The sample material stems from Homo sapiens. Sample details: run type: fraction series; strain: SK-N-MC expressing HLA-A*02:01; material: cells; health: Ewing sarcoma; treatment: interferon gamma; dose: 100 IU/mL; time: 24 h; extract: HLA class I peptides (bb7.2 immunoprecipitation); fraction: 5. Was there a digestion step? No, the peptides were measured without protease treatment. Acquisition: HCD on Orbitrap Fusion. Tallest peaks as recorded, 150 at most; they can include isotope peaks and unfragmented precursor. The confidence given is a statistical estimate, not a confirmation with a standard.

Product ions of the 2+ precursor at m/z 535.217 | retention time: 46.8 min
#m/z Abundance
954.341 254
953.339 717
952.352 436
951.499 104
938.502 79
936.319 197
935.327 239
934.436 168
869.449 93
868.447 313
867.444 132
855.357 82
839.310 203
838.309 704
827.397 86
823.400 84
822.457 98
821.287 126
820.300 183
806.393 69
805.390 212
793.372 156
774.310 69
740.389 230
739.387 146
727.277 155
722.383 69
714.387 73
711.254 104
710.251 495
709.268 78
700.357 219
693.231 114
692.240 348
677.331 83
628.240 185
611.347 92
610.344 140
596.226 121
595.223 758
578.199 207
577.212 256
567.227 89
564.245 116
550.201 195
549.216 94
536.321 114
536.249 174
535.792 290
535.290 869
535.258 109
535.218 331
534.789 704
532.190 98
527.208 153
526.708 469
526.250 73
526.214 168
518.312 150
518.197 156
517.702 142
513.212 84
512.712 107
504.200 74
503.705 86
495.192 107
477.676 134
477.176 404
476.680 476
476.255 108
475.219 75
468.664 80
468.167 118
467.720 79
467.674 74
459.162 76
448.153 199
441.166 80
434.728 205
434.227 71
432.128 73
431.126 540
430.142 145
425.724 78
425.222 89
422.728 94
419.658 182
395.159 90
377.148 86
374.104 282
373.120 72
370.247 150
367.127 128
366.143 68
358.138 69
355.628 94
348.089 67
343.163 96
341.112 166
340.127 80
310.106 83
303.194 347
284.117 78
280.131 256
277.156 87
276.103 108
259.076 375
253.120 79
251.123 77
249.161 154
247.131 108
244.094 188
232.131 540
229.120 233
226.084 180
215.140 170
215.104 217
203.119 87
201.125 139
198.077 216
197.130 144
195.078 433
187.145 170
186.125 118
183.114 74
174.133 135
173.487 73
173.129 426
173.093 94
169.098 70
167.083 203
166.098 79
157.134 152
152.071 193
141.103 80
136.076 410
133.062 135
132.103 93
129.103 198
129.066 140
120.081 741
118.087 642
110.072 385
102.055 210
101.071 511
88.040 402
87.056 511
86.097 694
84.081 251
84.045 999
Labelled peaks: imm(Q-NH3) 84.045, b5 595.223, imm(F) 120.081, b7 838.309, y1 118.087, b4-NH3 431.126, y2 232.131, imm(N) 87.056, a1 101.071, b6 710.251, parent-NH3++ 526.708, b8 952.352, imm(D) 88.040, b2-NH3 259.076, b6-H2O 692.240, parent++ 535.218, b3-NH3 374.104, b5-H2O 577.212, b8-NH3 935.327, y2-NH3 215.104, b5-NH3 578.199, b7 13C 839.310, b4 448.153, b7-H2O 820.300, parent-H2O++ 526.214, parent-NH3++ 13C 527.208, b4-H2O 430.142, b7-NH3 821.287, b5 13C 596.226, b2 276.103, b6 13C 711.254, y3-NH3 343.163, a5 567.227, y4 475.219, b4-NH3 13C 432.128, b3-H2O 373.120, int. DQN 358.138, b7-CH4SO 774.310
Leading candidate: QM[+15.9949]DGFDQNV (99%)
PTMs: oxidation on M2; Chemical formula: C43H64N12O18S; Bonds covered: 6 of 8; From protein: 26S proteasome regulatory subunit 6B (PSMC4, P43686); Order not fixed by the main ion series: Q1-M2, D3-G4